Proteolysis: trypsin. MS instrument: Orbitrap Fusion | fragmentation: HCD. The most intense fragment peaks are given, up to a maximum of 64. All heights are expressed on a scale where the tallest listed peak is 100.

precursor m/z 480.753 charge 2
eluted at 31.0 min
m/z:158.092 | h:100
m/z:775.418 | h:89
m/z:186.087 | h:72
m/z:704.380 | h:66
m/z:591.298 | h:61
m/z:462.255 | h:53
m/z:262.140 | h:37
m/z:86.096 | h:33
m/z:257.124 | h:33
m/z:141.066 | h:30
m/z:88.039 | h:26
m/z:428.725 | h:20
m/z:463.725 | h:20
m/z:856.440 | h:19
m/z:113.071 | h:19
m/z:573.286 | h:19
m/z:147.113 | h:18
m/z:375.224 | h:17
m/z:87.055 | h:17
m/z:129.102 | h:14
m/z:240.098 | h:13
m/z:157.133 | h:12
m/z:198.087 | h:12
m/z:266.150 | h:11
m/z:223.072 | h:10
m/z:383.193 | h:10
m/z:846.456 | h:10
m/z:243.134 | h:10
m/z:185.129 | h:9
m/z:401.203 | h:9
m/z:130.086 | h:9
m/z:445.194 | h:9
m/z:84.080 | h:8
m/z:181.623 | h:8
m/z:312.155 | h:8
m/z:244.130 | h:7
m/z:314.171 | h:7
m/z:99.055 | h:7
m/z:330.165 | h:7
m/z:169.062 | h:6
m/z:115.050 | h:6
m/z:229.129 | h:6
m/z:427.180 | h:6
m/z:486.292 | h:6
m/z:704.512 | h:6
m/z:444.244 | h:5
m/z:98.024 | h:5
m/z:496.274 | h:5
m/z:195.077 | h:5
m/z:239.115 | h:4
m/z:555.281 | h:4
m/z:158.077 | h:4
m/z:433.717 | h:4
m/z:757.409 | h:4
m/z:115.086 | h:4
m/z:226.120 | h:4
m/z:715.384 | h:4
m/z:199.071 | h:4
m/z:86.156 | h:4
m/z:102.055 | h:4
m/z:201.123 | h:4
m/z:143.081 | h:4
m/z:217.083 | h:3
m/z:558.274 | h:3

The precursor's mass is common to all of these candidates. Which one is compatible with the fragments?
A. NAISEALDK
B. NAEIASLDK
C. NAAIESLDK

Candidate C, NAAIESLDK.

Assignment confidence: 0.99
Peak assignments:
84.08: imm(K-17)
86.10: imm(L/I)
87.06: a1
88.04: imm(D)
102.06: imm(E)
115.09: internal AA-28
129.10: y1-18
130.09: y1-17
143.08: internal AA
147.11: y1
157.13: internal AI-28
158.09: a2
169.06: b2-17
185.13: internal AI
186.09: b2
199.07: internal ES-18
201.12: internal SL
217.08: internal ES
229.13: a3
239.12: b3-18
240.10: b3-17
243.13: internal IE
244.13: y2-18
257.12: b3
262.14: y2
312.16: internal IES-18
314.17: internal AIE
330.17: internal IES
375.22: y3
401.20: internal AIES
444.24: y4-18
445.19: internal ESLD
462.26: y4
573.29: y5-18
591.30: y5
704.38: y6
757.41: y7-18
775.42: y7
846.46: y8